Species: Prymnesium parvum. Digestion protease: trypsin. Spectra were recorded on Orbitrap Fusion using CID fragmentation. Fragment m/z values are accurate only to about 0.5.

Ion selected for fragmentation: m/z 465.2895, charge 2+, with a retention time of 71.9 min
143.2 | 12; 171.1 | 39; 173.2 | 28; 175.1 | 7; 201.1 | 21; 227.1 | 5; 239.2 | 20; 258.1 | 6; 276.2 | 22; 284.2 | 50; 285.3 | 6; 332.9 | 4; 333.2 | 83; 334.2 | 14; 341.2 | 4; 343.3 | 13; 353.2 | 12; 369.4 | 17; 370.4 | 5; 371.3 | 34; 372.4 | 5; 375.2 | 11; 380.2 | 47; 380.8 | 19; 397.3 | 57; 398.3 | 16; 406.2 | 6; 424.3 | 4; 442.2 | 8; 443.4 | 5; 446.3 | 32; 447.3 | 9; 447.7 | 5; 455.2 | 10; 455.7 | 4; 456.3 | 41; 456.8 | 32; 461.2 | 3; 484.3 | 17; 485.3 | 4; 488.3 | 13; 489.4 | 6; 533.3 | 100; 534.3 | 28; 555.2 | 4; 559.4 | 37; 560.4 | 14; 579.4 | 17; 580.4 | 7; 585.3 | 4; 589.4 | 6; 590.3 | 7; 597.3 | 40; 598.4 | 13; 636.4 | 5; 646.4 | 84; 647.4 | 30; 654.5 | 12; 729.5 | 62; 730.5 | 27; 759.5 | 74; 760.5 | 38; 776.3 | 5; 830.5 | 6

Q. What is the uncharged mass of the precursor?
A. 928.564 Da, the result of (m/z minus 1.00728) times 2.

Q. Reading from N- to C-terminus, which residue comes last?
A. Arginine (R)

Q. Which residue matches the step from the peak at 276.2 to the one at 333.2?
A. Between the peaks lies a gap of 57.0, matching glycine (G), for which the residue mass is 57.0.

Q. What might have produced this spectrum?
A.
* VAILSLGTR (confidence 99%)

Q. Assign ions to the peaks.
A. [(533.3, "y5"), (646.4, "y6"), (333.2, "y3"), (759.5, "y7"), (397.3, "b4"), (284.2, "b3"), (380.2, "y7++"), (456.3, "p-H2O++"), (597.3, "b6"), (171.1, "b2"), (760.5, "y7 iso1"), (446.3, "y4"), (647.4, "y6 iso1"), (534.3, "y5 iso1"), (276.2, "y2"), (579.4, "b6-H2O"), (369.4, "a4"), (484.3, "b5"), (398.3, "b4 iso1"), (598.4, "b6 iso1"), (143.2, "a2"), (654.5, "b7"), (447.3, "y4 iso1"), (175.1, "y1"), (830.5, "y8"), (636.4, "b7-H2O"), (485.3, "b5 iso1")]

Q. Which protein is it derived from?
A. 1-deoxy-D-xylulose-5-phosphate synthase (AB1Y20_016559, A0AB34ID38), residues 597 to 605.

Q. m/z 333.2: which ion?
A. The ion at m/z 333.2 is y3, corresponding to the last 3 residues (GTR), charge 1+.

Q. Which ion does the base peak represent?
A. At m/z 533.3: y5, corresponding to the last 5 residues (SLGTR), charge 1+.

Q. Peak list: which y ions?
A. y1, y2, y3, y4, y5, y6, y7 and y8.